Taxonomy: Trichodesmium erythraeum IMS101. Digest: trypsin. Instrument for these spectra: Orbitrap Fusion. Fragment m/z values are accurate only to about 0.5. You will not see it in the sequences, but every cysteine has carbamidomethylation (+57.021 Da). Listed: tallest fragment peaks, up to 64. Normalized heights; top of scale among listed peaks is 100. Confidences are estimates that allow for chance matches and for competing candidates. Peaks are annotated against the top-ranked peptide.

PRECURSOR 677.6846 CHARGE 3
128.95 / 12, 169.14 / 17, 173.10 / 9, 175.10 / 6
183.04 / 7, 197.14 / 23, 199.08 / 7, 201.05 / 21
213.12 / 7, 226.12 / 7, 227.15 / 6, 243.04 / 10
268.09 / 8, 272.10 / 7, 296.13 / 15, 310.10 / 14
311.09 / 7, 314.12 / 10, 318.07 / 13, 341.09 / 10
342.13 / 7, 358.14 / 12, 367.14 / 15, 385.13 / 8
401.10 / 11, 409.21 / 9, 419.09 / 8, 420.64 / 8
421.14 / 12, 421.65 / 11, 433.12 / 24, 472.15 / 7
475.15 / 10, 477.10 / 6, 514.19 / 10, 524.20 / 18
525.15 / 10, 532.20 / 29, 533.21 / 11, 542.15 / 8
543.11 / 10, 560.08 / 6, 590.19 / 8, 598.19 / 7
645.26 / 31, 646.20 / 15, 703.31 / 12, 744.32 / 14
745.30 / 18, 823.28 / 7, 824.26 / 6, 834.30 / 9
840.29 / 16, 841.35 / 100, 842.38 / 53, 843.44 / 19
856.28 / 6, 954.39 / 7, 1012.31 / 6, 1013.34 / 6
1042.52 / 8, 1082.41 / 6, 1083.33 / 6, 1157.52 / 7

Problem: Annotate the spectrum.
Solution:
* 318.07 = y3 +GNK
* 433.12 = y4 +D
* 645.26 = y6 +IV
* 744.32 = y7 +V
* 841.35 = y8 +P
* 421.14 = y8(2+)
* 201.05 = b2 +EA
* 314.12 = b3 +I
* 385.13 = b4 +A
* 310.10 = b6(2+) +FS
* 128.95 = y1-H2O
* 243.04 = y2-H2O
* 823.28 = y8-H2O
* 183.04 = b2-H2O
* 296.13 = b3-H2O
* 173.10 = a2
* 367.14 = b4-H2O or b7(2+)
* 514.19 = b5-H2O or y5-H2O
* 532.20 = y5 or b5
* 646.20 = y6 13C
* 842.38 = y8 13C

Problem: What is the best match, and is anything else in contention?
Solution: EAIAFSNQETVPVIVDGNK
How sure: firm
Could also be: nothing close

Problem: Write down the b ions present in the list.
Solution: b2, b3, b4 and b6.

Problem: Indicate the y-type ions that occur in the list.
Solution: y3, y4, y6, y7 and y8.

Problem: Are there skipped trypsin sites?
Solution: Zero missed sites.